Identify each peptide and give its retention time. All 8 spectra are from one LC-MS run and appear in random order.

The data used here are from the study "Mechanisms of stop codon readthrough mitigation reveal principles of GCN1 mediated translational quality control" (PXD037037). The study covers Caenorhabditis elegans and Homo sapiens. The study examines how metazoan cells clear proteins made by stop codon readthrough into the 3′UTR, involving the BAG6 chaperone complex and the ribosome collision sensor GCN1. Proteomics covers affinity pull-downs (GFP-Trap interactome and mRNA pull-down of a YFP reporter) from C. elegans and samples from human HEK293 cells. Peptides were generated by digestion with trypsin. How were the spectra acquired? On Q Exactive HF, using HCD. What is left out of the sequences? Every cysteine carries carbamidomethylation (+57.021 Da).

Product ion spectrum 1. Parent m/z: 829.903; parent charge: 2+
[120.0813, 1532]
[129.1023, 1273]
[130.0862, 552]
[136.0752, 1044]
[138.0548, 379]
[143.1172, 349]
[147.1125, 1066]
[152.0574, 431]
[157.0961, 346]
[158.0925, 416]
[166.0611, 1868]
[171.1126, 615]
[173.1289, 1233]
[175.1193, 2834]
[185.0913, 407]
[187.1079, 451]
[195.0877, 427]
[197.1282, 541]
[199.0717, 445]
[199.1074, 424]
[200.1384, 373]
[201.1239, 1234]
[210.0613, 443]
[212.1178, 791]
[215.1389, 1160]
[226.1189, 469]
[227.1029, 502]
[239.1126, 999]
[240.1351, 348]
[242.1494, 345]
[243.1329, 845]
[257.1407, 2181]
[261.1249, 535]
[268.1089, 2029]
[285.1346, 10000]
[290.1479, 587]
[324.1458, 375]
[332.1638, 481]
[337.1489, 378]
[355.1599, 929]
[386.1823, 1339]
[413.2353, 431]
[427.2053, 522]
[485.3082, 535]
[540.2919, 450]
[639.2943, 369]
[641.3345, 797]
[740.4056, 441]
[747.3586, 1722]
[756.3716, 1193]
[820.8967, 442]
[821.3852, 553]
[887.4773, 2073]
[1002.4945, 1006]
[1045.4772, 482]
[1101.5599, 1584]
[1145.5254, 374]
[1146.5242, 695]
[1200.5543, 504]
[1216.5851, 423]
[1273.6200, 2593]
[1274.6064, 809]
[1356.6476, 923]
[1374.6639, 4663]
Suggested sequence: FHTGDVDFVTLHDR (confidence 99%)
Fragment annotation: 120.0813 [immonium F]; 158.0925 [y1-NH3+]; 173.1289 [VT-CO internal]; 175.1193 [y1+]; 197.1282 [TL-H2O internal]; 201.1239 [VT internal]; 215.1389 [TL internal]; 239.1126 [HT internal]; 257.1407 [a2+]; 285.1346 [b2+]; 290.1479 [y2+]; 386.1823 [b3+]; 427.2053 [y3+]; 540.2919 [y4+]; 639.2943 [b6-H2O+]; 641.3345 [y5+]; 740.4056 [y6+]; 747.3586 [y13-H2O++]; 756.3716 [y13++]; 820.8967 [p-H2O++]; 821.3852 [p-NH3++]; 887.4773 [y7+]; 1002.4945 [y8+]; 1101.5599 [y9+]; 1216.5851 [y10+]; 1273.6200 [y11+]; 1356.6476 [y12-H2O+]; 1374.6639 [y12+]
Recorded at 87.3 min

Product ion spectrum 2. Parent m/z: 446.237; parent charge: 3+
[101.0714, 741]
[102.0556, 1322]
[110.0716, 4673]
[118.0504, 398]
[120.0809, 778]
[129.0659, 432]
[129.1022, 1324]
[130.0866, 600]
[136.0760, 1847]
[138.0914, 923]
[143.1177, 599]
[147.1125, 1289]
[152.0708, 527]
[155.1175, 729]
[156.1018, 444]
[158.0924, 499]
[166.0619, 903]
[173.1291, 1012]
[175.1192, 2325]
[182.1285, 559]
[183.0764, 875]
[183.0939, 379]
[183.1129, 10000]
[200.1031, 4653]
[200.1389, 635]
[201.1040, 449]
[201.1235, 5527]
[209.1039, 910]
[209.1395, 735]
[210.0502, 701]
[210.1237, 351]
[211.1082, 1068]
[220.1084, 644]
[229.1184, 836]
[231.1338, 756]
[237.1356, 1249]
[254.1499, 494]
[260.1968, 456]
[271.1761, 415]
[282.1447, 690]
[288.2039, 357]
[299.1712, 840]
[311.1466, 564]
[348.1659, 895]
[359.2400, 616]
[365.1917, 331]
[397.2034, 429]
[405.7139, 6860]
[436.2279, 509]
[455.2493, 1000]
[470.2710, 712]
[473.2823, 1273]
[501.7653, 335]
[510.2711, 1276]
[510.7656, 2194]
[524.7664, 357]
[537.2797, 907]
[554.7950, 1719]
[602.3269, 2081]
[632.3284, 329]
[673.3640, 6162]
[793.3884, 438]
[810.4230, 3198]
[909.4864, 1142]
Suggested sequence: EVAQVHAENAIR (confidence 99%)
Fragment annotation: 101.0714 [immonium Q]; 102.0556 [a1+]; 110.0716 [immonium H]; 158.0924 [y1-NH3+]; 175.1192 [y1+]; 200.1031 [AQ internal]; 201.1040 [AQ internal 13C]; 201.1235 [a2+]; 209.1039 [HA internal]; 209.1395 [VH-CO internal]; 211.1082 [b2-H2O+]; 229.1184 [b2+]; 237.1356 [VH internal]; 271.1761 [y2-NH3+]; 282.1447 [b3-H2O+]; 288.2039 [y2+]; 299.1712 [VAQ internal]; 359.2400 [y3+]; 365.1917 [QVH internal]; 397.2034 [y7-NH3++]; 405.7139 [y7++]; 436.2279 [AQVH internal]; 455.2493 [y8++]; 473.2823 [y4+]; 510.2711 [y9-H2O++]; 510.7656 [y9-NH3++]; 554.7950 [y10++]; 602.3269 [y5+]; 673.3640 [y6+]; 793.3884 [y7-NH3+]; 810.4230 [y7+]; 909.4864 [y8+]
Recorded at 39.9 min

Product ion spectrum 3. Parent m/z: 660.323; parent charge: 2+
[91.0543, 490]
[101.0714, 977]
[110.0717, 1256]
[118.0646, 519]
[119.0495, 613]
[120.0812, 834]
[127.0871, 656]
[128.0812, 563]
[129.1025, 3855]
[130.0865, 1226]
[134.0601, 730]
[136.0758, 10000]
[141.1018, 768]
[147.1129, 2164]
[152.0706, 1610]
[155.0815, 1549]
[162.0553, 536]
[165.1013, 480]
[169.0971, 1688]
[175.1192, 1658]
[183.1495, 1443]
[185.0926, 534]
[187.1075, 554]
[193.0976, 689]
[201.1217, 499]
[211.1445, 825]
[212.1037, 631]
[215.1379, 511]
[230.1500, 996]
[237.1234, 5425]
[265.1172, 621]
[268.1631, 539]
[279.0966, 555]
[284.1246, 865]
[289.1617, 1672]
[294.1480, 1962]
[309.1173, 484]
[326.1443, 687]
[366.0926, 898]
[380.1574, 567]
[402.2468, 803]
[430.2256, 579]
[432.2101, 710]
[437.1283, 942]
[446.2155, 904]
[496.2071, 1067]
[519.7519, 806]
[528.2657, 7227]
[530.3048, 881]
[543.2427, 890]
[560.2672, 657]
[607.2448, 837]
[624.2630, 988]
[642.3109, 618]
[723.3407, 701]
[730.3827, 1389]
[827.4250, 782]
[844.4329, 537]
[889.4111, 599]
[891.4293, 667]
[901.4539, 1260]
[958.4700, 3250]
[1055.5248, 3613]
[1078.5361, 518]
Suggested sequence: TYPGGNAEQIGGR (confidence 99%)
Fragment annotation: 101.0714 [immonium Q]; 127.0871 [PG-CO internal]; 136.0758 [immonium Y]; 155.0815 [PG internal]; 175.1192 [y1+]; 212.1037 [PGG internal]; 237.1234 [a2+]; 265.1172 [b2+]; 289.1617 [y3+]; 326.1443 [PGGN internal]; 402.2468 [y4+]; 519.7519 [y11-NH3++]; 528.2657 [y11++]; 530.3048 [y5+]; 730.3827 [y7+]; 844.4329 [y8+]; 901.4539 [y9+]; 958.4700 [y10+]; 1055.5248 [y11+]
Recorded at 45.5 min

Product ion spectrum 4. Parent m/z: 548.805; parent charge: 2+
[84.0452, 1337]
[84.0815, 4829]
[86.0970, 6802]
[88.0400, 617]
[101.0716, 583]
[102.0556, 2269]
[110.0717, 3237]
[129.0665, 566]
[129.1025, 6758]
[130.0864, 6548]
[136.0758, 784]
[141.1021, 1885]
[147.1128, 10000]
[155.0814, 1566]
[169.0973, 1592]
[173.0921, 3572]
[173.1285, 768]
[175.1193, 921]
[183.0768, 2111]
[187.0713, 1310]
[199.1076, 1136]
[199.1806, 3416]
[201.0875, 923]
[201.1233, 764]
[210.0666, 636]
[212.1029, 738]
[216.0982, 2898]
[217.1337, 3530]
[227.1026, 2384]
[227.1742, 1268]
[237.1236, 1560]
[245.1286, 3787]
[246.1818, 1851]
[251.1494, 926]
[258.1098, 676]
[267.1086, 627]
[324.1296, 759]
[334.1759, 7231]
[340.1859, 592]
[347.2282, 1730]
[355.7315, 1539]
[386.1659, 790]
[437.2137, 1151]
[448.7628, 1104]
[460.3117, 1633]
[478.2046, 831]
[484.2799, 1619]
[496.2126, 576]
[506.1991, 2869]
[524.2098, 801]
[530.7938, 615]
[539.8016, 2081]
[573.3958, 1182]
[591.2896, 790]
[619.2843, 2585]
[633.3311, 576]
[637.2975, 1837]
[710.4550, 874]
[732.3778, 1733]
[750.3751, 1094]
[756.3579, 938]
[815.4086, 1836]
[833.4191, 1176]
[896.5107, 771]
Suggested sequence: EAGEHLITVK (confidence 99%)
Fragment annotation: 84.0452 [immonium E-H2O]; 84.0815 [immonium K-NH3]; 86.0970 [immonium L/I]; 101.0716 [AG-CO internal]; 102.0556 [a1+]; 110.0717 [immonium H]; 129.0665 [AG internal]; 129.1025 [y1-H2O+]; 130.0864 [y1-NH3+]; 147.1128 [y1+]; 173.0921 [a2+]; 173.1285 [TV-CO internal]; 183.0768 [b2-H2O+]; 187.0713 [GE internal]; 199.1806 [LI-CO internal]; 201.0875 [b2+]; 201.1233 [TV internal]; 227.1742 [LI internal]; 246.1818 [y2+]; 251.1494 [HL internal]; 258.1098 [b3+]; 267.1086 [EH internal]; 324.1296 [GEH internal]; 347.2282 [y3+]; 355.7315 [y6++]; 437.2137 [GEHL internal]; 448.7628 [y8++]; 460.3117 [y4+]; 484.2799 [y9++]; 496.2126 [a5+]; 506.1991 [b5-H2O+]; 524.2098 [b5+]; 539.8016 [p-H2O++]; 573.3958 [y5+]; 619.2843 [b6-H2O+]; 637.2975 [b6+]; 710.4550 [y6+]; 750.3751 [b7+]; 833.4191 [b8-H2O+]; 896.5107 [y8+]
Recorded at 46.3 min

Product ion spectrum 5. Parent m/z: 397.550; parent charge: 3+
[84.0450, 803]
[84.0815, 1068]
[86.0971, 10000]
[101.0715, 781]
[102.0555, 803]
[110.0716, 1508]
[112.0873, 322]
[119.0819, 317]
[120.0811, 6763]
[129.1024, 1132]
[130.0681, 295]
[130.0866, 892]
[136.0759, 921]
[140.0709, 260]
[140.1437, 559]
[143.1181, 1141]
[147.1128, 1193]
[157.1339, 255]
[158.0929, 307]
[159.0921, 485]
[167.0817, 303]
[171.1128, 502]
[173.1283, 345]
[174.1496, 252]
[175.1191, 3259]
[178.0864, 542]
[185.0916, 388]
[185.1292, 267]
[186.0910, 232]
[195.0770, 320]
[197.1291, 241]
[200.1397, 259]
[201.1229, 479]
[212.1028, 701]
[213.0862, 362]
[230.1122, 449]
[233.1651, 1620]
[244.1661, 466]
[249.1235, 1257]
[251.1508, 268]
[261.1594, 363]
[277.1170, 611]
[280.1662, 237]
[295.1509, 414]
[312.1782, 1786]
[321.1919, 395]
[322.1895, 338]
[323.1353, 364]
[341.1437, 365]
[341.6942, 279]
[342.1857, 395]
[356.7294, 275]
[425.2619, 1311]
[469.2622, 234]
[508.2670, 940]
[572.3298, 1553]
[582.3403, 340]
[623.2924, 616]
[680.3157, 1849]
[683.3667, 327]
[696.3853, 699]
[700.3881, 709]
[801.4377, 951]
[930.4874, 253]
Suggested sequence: LFETQFIHR (confidence 99%)
Fragment annotation: 84.0450 [immonium E-H2O]; 86.0971 [immonium L/I]; 101.0715 [immonium Q]; 102.0555 [immonium E]; 110.0716 [immonium H]; 112.0873 [immonium R-NH3]; 120.0811 [immonium F]; 158.0929 [y1-NH3+]; 175.1191 [y1+]; 212.1028 [TQ-H2O internal]; 230.1122 [TQ internal]; 233.1651 [a2+]; 249.1235 [FE-CO internal]; 251.1508 [IH internal]; 261.1594 [b2+]; 277.1170 [FE internal]; 295.1509 [y2-NH3+]; 312.1782 [y2+]; 342.1857 [y5-NH3++]; 425.2619 [y3+]; 572.3298 [y4+]; 683.3667 [y5-NH3+]; 700.3881 [y5+]; 801.4377 [y6+]; 930.4874 [y7+]
Recorded at 89.0 min

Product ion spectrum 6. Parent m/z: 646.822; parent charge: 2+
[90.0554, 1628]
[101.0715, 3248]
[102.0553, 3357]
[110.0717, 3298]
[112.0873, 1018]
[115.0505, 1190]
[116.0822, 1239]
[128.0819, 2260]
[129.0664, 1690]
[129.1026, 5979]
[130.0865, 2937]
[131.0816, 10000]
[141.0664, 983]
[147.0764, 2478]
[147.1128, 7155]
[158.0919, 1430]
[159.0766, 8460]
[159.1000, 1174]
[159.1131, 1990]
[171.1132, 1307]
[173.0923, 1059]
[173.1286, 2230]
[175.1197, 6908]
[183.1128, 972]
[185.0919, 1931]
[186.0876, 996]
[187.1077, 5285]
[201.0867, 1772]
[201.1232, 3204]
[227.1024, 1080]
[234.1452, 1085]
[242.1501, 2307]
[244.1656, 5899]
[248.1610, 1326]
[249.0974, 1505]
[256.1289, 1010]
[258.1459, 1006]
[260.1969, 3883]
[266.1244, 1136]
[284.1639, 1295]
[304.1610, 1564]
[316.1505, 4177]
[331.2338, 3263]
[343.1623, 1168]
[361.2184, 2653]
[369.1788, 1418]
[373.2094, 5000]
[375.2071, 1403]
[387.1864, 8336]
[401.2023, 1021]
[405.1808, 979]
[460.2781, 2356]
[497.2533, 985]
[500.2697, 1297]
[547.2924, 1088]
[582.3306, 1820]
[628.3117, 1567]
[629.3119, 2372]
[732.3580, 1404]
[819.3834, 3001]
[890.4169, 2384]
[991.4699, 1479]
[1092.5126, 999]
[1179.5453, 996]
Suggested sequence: ISTTASSSGQPEK (confidence 99%)
Fragment annotation: 101.0715 [immonium Q]; 102.0553 [immonium E]; 129.1026 [y1-H2O+]; 130.0865 [y1-NH3+]; 147.1128 [y1+]; 173.1286 [a2+]; 183.1128 [b2-H2O+]; 201.1232 [b2+]; 258.1459 [y2-H2O+]; 284.1639 [b3-H2O+]; 373.2094 [y3+]; 732.3580 [y7+]; 819.3834 [y8+]; 890.4169 [y9+]; 991.4699 [y10+]; 1092.5126 [y11+]; 1179.5453 [y12+]
Recorded at 19.9 min

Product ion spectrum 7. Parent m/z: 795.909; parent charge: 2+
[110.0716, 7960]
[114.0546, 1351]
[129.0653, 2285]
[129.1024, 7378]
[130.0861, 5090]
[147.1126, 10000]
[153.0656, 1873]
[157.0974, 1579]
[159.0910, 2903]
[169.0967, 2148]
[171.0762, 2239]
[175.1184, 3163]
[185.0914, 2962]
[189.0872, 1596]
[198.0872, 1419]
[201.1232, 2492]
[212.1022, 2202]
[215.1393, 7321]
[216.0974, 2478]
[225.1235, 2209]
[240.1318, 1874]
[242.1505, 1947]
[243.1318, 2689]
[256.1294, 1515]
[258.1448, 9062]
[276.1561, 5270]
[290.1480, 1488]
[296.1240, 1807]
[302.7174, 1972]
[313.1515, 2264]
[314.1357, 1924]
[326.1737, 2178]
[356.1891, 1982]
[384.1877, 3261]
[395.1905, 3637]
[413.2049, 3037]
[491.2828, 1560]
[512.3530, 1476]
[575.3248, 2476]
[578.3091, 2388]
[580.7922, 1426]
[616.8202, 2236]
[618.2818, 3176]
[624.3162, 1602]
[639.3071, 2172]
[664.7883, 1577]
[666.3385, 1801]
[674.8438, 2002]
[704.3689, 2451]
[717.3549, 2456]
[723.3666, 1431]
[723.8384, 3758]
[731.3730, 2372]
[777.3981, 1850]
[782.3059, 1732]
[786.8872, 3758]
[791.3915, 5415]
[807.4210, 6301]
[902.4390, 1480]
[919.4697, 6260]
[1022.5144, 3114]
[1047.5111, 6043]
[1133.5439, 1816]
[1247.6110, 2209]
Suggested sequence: ELTSLQQSEASNRK (confidence 99%)
Fragment annotation: 129.1024 [y1-H2O+]; 130.0861 [y1-NH3+]; 147.1126 [y1+]; 215.1393 [a2+]; 225.1235 [b2-H2O+]; 243.1318 [b2+]; 326.1737 [b3-H2O+]; 413.2049 [b4-H2O+]; 575.3248 [y5+]; 580.7922 [y10++]; 624.3162 [y11++]; 666.3385 [y12-NH3++]; 674.8438 [y12++]; 704.3689 [y6+]; 731.3730 [y13++]; 786.8872 [p-H2O++]; 791.3915 [y7+]; 902.4390 [y8-NH3+]; 919.4697 [y8+]; 1047.5111 [y9+]; 1247.6110 [y11+]
Recorded at 33.6 min

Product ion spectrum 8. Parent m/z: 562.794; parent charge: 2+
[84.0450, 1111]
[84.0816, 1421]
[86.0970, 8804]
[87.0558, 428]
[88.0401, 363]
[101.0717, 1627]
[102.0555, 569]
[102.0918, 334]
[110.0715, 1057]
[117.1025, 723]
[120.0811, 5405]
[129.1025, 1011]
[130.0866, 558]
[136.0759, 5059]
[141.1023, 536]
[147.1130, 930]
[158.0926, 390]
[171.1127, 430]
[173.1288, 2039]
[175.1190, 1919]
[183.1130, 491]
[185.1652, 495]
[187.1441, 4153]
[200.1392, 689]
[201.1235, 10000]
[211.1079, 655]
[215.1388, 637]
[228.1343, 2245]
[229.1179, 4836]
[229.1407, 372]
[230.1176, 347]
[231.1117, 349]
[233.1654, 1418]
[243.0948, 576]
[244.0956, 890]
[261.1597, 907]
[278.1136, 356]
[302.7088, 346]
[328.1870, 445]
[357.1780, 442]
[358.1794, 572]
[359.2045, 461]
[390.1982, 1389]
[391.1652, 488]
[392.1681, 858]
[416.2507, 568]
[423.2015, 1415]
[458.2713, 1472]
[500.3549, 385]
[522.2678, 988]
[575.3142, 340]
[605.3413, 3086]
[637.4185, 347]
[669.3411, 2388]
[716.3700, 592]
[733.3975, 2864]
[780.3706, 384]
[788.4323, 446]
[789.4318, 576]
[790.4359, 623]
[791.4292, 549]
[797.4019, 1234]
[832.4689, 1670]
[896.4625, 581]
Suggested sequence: DIVQFVTM[+15.9949]R (confidence 99%)
Fragment annotation: 84.0450 [immonium Q-NH3]; 86.0970 [immonium L/I]; 88.0401 [a1+]; 101.0717 [immonium Q]; 120.0811 [immonium F]; 158.0926 [y1-NH3+]; 175.1190 [y1+]; 200.1392 [VQ-CO internal]; 201.1235 [a2+]; 211.1079 [b2-H2O+]; 228.1343 [VQ internal]; 229.1179 [b2+]; 328.1870 [b3+]; 359.2045 [y3-CH4SO+]; 390.1982 [y6-H2O++]; 423.2015 [y3+]; 458.2713 [y4-CH4SO+]; 522.2678 [y4+]; 605.3413 [y5-CH4SO+]; 669.3411 [y5+]; 733.3975 [y6-CH4SO+]; 780.3706 [y6-NH3+]; 797.4019 [y6+]; 832.4689 [y7-CH4SO+]; 896.4625 [y7+]
Recorded at 115.1 min